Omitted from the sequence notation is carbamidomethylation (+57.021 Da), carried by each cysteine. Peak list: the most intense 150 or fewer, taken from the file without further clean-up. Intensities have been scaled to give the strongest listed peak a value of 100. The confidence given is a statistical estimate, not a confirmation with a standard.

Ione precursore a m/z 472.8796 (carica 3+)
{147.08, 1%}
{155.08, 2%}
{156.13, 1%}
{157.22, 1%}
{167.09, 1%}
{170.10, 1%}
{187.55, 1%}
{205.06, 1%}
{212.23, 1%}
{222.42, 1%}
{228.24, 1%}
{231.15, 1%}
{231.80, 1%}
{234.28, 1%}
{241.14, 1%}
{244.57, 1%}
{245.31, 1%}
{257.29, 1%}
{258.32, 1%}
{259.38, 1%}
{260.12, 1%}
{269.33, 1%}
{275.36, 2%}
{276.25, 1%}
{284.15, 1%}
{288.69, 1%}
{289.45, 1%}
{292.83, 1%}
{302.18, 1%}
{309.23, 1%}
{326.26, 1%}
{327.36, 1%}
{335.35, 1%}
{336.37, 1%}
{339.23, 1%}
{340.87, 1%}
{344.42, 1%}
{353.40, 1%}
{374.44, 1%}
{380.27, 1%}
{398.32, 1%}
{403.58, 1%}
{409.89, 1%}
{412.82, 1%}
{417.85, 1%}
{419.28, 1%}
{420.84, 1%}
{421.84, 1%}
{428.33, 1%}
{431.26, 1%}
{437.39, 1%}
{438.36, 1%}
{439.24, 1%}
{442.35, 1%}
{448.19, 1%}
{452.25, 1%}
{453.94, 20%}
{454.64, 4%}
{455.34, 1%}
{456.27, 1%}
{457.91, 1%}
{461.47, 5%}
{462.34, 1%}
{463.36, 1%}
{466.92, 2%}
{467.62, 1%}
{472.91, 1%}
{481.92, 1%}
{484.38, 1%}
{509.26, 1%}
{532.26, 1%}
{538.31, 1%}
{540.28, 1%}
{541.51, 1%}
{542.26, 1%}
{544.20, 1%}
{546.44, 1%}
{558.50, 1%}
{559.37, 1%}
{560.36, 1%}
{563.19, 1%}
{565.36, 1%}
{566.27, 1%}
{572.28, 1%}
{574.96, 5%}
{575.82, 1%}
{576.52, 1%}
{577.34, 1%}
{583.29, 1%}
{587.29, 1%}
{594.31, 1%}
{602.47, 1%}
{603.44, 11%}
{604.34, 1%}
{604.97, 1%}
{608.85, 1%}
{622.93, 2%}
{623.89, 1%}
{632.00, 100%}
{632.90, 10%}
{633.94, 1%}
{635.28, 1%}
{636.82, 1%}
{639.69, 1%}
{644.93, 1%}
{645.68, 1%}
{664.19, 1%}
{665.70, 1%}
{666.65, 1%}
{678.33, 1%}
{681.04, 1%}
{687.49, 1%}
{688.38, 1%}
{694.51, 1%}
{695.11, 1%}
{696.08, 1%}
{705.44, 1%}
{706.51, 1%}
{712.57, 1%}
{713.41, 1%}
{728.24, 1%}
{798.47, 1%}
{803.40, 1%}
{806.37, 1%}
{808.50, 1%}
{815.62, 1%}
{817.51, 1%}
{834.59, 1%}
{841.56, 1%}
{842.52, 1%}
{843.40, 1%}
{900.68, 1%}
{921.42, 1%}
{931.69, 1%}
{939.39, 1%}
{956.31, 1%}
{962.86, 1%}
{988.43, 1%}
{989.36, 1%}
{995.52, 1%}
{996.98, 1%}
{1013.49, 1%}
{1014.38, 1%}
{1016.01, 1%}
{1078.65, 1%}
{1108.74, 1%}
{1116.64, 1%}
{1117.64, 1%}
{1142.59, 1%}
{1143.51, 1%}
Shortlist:
1. GPGGGEQEEDGEKK (prob. 90%)
Modifications: none | Calculated mass: 1415.6165 Da | Bond coverage: 5 of 13 | Residues the ladder does not order: G5-D10, G11-K14
Explained peaks: y13^3 = 453.94; y4 = 461.47; y4+i = 462.34; y10^2 = 574.96; y11^2 = 603.44; y12^2 = 632.00

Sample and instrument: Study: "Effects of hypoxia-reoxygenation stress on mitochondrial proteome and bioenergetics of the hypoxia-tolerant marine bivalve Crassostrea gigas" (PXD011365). Species: Magallana gigas. The protease here was trypsin. Low-resolution MS/MS; allow 0.5 m/z on fragment masses.